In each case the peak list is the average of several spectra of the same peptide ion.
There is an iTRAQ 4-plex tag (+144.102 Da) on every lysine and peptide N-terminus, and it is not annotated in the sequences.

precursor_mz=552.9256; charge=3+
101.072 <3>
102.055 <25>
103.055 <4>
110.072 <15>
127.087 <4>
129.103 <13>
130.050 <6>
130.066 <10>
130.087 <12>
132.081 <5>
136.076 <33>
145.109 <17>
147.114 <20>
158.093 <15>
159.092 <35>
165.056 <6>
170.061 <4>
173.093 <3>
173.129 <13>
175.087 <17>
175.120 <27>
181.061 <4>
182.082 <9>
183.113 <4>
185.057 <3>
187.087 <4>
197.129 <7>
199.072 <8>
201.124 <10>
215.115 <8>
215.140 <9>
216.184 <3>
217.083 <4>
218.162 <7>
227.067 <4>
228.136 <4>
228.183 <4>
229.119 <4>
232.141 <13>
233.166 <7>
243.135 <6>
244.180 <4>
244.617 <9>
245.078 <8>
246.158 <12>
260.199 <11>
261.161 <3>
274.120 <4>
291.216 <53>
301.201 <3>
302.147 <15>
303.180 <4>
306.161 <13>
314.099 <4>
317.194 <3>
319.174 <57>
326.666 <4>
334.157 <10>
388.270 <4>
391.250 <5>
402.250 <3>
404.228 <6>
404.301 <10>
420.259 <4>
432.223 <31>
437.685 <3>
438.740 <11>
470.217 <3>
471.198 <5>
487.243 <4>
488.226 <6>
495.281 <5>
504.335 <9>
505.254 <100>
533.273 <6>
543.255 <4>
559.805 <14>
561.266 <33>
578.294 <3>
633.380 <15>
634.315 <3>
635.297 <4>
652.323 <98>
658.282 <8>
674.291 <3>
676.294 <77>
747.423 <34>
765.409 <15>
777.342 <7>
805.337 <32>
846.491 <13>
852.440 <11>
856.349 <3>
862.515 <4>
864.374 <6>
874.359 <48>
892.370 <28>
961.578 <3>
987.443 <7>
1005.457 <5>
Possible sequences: {"TGEEDESLFWSGR": "99%"}
Modified residues: only the fixed ones
Elemental formula: C69[13C]3H105N18[15N]O26
Backbone bonds with an ion: 12 of 12
Fragment matches: Imm-E (102.055), cleaved tag (145.109), y1-NH3 (158.093), Imm-W (159.092), internal SL-CO (173.129), y1 (175.120), internal SL-H2O (183.113), internal ES-H2O (199.072), internal SL (201.124), y2-NH3 (215.115), internal ES (217.083), a1 (218.162), internal ED-H2O (227.067), y2 (232.141), internal LF-CO (233.166), y4-NH3^2+ (244.617), internal ED (245.078), b1 (246.158), internal LF (261.161), internal WS (274.120), y3-NH3 (302.147), b2 (303.180), internal FW-CO (306.161), y3 (319.174), y5^2+ (326.666), internal FW (334.157), a3 (404.228), b3 (432.223), y4-H2O (487.243), y4-NH3 (488.226), y4 (505.254), a4 (533.273), b4-H2O (543.255), b4 (561.266), y5-H2O (634.315), y5-NH3 (635.297), y5 (652.323), b5-H2O (658.282), b5 (676.294), y6 (765.409), a6 (777.342), b6 (805.337), y7 (852.440), a7 (864.374), b7-H2O (874.359), b7 (892.370), b8-H2O (987.443), b8 (1005.457)

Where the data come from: The sample under study is from Plasmodium falciparum. Which fragmentation method? HCD.